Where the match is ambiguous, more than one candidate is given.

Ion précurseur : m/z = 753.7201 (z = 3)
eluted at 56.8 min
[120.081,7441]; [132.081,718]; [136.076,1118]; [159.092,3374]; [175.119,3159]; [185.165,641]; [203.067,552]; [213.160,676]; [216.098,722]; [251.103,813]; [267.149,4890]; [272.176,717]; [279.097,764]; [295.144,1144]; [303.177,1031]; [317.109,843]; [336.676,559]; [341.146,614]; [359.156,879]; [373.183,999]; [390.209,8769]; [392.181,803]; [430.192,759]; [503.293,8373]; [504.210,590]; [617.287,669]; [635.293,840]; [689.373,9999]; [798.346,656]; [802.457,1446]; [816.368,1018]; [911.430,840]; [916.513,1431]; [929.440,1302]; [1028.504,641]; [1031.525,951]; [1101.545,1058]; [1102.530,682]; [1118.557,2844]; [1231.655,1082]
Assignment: FFSGVDYIVISDNLWISQR
Conf.: 99%
Protein match: Beta-Ala-His dipeptidase (CNDP1, Q96KN2); Taxon: Homo sapiens; Neutral mass: 2258.138 Da
Fragment annotation: 175.12 y1, 303.18 y2, 390.21 y3, 503.29 y4, 689.37 y5, 802.46 y6, 1031.53 y8, 1118.56 y9, 295.14 b2, 929.44 b8, 1028.50 b9, 373.18 y3-NH3, 336.68 y5-NH3(2+), 798.35 b7-H2O, 911.43 b8-H2O, 267.15 a2, 185.17 internal IV-CO, 203.07 internal SD, 213.16 internal IV, 216.10 internal SQ, 251.10 internal DY-CO, 279.10 internal DY, 317.11 internal SDN, 359.16 internal SGVD, 392.18 internal DYI, 430.19 internal ISDN, 120.08 imm(F), 136.08 imm(Y), 159.09 imm(W)

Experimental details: The analysed material came from Homo sapiens. Proteolysis was carried out with trypsin. Fragmented using HCD.